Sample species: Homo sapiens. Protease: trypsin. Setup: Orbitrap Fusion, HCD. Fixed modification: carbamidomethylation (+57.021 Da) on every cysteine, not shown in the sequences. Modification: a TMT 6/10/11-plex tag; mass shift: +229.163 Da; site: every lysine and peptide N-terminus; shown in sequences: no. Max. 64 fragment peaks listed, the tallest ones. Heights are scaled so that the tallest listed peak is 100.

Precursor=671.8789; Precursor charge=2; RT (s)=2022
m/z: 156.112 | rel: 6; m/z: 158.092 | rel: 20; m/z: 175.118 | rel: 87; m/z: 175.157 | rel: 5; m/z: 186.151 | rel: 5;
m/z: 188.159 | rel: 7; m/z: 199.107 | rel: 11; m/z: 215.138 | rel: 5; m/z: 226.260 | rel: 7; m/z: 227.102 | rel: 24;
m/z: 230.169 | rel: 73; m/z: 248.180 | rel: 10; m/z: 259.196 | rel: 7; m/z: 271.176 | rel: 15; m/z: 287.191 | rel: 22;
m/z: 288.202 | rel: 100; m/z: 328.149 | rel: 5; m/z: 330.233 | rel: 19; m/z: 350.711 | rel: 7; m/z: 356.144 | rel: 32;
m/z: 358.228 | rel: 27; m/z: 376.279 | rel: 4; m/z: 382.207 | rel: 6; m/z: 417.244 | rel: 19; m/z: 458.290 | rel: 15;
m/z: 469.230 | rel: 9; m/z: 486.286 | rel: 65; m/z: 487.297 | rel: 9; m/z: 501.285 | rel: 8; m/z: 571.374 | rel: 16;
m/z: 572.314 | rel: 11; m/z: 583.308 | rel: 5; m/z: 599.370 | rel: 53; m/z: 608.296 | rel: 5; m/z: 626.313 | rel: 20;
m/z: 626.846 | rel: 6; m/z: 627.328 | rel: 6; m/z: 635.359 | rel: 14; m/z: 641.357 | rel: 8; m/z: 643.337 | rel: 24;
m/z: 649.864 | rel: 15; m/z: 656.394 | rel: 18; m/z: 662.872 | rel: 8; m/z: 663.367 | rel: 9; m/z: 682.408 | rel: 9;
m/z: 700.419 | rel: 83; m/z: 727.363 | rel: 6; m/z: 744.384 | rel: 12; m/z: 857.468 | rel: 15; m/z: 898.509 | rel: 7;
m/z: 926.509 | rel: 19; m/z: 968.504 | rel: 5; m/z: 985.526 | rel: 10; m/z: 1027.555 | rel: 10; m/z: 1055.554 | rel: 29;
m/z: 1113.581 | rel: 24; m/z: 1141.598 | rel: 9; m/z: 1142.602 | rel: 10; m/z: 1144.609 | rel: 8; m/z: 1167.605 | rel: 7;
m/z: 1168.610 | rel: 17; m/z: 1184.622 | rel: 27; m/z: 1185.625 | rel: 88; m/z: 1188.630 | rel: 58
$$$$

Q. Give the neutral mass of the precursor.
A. 1341.743 Da, which is the difference m/z − 1.00728 multiplied by 2.

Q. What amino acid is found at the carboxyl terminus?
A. R (arginine).

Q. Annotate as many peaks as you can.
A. 175.12 y1 +R; 288.20 y2 +L; 417.24 y3 +E; 643.34 y5 +PE; 744.38 y6 +T; 857.47 y7 +L; 985.53 y8 +Q; 287.19 b1 +G; 358.23 b2 +A; 486.29 b3 +Q; 599.37 b4 +L; 700.42 b5 +T; 926.51 b7 +PE; 1055.55 b8 +E; 158.09 y1-NH3; 271.18 y2-NH3; 626.31 y5-NH3; 727.36 y6-NH3; 968.50 y8-NH3; 682.41 b5-H2O; 259.20 a1; 330.23 a2; 458.29 a3; 571.37 a4; 1027.56 a8; 662.87 precursor-H2O^2; 663.37 precursor-NH3^2; 199.11 int(TP); 215.14 int(LT); 227.10 int(PE); 328.15 int(TPE); 356.14 int(PEE); 469.23 int(PEEL); 230.17 tag ion

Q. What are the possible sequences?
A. GAQLTPEELR
Match confidence: 99%

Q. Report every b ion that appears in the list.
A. b1, b2, b3, b4, b5, b7 and b8.

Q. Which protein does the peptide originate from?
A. BLOC-2 complex member HPS6 (HPS6, Q86YV9), residues 418 to 427.

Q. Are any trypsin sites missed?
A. Zero.